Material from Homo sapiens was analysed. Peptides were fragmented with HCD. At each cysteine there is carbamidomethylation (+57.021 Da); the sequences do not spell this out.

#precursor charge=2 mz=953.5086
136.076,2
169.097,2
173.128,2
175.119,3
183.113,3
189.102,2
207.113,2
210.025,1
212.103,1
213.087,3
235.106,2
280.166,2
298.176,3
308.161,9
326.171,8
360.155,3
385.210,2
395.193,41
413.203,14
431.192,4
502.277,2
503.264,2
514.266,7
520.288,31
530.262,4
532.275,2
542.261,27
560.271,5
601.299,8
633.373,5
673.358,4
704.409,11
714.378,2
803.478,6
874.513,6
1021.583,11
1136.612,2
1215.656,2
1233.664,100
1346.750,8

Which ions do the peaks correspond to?
175.119: y1
207.113: internal SF-CO
213.087: b2
235.106: internal SF
298.176: a3
308.161: b3-H2O
326.171: b3
360.155: internal PDF
385.210: a4
395.193: b4-H2O
413.203: b4
431.192: internal PDFA
502.277: y4-H2O
503.264: y4-NH3
520.288: y4
530.262: internal PDFAV
532.275: a5
542.261: b5-H2O
560.271: b5
601.299: internal PDFAVA
633.373: y5
673.358: b6
704.409: y6
803.478: y7
874.513: y8
1021.583: y9
1136.612: y10
1215.656: y11-H2O
1233.664: y11
1346.750: y12

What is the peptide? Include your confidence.
- [Gln->pyro-Glu]-QTISFIPDFAVAIPTFR	0.99

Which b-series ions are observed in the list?
b2, b3, b4, b5 and b6.

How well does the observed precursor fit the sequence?
The calculated m/z is 953.5091, so the error is -0.5 ppm.

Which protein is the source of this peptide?
Collagen alpha-3(VI) chain (COL6A3, P12111), residues 1176 to 1192.